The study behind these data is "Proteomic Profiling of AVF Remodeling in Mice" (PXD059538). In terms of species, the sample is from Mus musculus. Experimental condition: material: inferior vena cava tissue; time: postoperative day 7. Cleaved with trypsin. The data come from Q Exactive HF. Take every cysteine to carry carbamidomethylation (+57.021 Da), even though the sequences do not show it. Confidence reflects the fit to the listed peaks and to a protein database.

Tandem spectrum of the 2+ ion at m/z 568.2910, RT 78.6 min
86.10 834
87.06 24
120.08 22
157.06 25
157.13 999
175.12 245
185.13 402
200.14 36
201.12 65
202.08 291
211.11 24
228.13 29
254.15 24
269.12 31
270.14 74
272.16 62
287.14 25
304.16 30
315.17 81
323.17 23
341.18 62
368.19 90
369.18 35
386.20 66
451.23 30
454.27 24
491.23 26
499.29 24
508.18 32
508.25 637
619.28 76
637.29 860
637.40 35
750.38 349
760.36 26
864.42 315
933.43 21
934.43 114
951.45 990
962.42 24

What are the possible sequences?
1. ALSNIEGFER (high)

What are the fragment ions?
175.12 = y1+, 304.16 = y2+, 451.23 = y3+, 508.25 = y4+, 637.29 = y5+, 750.38 = y6+, 864.42 = y7+, 951.45 = y8+, 185.13 = b2+, 272.16 = b3+, 386.20 = b4+, 499.29 = b5+, 287.14 = y2-NH3+, 491.23 = y4-NH3+, 619.28 = y5-H2O+, 934.43 = y8-NH3+, 254.15 = b3-H2O+, 368.19 = b4-H2O+, 369.18 = b4-NH3+, 157.13 = a2+, 200.14 = int NI-CO, 201.12 = int LS, 202.08 = int SN, 228.13 = int NI, 315.17 = int LSN, 86.10 = Imm-L/I, 87.06 = Imm-N, 120.08 = Imm-F

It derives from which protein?
Integrin alpha-IIb (Itga2b, Q9QUM0), residues 692 to 701 (other genes whose proteins hold it: 1).

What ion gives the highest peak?
The ion a2+ gives the peak at m/z 157.13; it corresponds to the first 2 residues (AL), charge 1+, minus CO.

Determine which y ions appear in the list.
y1, y2, y3, y4, y5, y6, y7 and y8.

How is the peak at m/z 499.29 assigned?
You are looking at b5+ at m/z 499.29, which corresponds to the first 5 residues (ALSNI), charge 1+.